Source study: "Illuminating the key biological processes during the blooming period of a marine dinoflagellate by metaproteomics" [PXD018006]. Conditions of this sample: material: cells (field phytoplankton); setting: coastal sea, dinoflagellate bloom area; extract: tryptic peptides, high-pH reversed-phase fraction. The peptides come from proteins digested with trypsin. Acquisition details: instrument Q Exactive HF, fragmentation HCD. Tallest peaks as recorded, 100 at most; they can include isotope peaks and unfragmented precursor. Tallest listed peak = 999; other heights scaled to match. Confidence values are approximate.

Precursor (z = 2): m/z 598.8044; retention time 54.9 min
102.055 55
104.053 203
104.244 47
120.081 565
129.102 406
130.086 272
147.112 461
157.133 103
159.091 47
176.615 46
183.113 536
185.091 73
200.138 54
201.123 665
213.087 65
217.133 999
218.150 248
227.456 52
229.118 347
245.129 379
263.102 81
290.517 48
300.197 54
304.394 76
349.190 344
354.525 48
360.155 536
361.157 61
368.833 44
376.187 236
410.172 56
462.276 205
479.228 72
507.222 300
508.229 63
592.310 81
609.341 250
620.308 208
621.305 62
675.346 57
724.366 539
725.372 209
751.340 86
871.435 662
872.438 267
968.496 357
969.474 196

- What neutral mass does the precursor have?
  M = (m/z − 1.00728) × 2 = 1195.594 Da.

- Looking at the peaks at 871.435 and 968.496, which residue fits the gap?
  It works out to 97.061, which fits proline (P) (residue mass 97.053).

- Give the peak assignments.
  147.112 y1 +K
218.150 y2 +A
349.190 y3 +M
462.276 y4 +L
609.341 y5 +F
724.366 y6 +D
871.435 y7 +F
968.496 y8 +P
229.118 b2 +LD
129.102 y1-18
130.086 y1-17
200.138 y2-18
592.310 y5-17
201.123 a2
185.091 int. DP-28
213.087 int. DP
217.133 int. PF-28
245.129 int. PF
263.102 int. FD
360.155 int. DPF
376.187 int. DFL
410.172 int. FDF
507.222 int. PFDF
620.308 int. PFDFL
104.053 immonium M
120.081 immonium F
361.157 int. DPF isotope
508.229 int. PFDF isotope
621.305 int. PFDFL isotope
725.372 y6 isotope
872.438 y7 isotope

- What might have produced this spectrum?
  LDPFDFLMAK
Confidence in the match: 99%

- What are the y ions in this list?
  y1, y2, y3, y4, y5, y6, y7 and y8.

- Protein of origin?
  Uncharacterized protein (PCOR1329_LOCUS10488, A0ABN9QES3, Prorocentrum cordatum), residues 34 to 43.

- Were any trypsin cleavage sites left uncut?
  Zero missed sites.